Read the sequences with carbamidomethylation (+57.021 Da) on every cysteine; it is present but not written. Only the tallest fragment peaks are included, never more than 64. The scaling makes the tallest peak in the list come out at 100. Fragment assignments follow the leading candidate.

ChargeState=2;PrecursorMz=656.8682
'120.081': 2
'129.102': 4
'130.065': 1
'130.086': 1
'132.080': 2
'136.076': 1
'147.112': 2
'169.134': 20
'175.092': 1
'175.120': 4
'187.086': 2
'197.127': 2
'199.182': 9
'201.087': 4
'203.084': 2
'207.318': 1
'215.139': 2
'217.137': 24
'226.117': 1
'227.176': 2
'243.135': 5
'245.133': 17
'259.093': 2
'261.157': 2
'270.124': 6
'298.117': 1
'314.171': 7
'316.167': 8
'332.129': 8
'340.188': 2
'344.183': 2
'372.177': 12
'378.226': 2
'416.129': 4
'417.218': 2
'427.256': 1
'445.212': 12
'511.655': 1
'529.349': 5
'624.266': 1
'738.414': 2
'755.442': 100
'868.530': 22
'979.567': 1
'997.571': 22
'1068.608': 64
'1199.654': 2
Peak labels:
175.120 → y1+
529.349 → y4+
755.442 → y6+
378.226 → y6++
868.530 → y7+
997.571 → y8+
1068.608 → y9+
1199.654 → y10+
245.133 → b2+
316.167 → b3+
445.212 → b4+
738.414 → y6-NH3+
979.567 → y8-H2O+
217.137 → a2+
417.218 → a4+
175.092 → MA-CO internal
199.182 → LL-CO internal
201.087 → AE internal
203.084 → MA internal
215.139 → EL-CO internal
227.176 → LL internal
243.135 → EL internal
314.171 → AEL internal
332.129 → MAE internal
340.188 → ELP internal
Suggested sequence: LMAELPELLQR
Probability correct: 99%
Lower-ranked matches: nothing close
Theoretical neutral mass: 1311.7221 Da
Precursor error: -0.2 ppm
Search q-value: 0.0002
Neutral mass: 1311.722 Da

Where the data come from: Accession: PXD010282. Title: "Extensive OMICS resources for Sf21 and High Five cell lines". The study's record names Spodoptera frugiperda and Trichoplusia ni. Sample details: strain: High Five; material: cells; extract: tryptic peptides, high pH reversed-phase prefractionated; method: MaxQuant Andromeda peak list, HCD FTMS. Digestion was done with trypsin. Note that fragments of known charge are reported as if singly charged.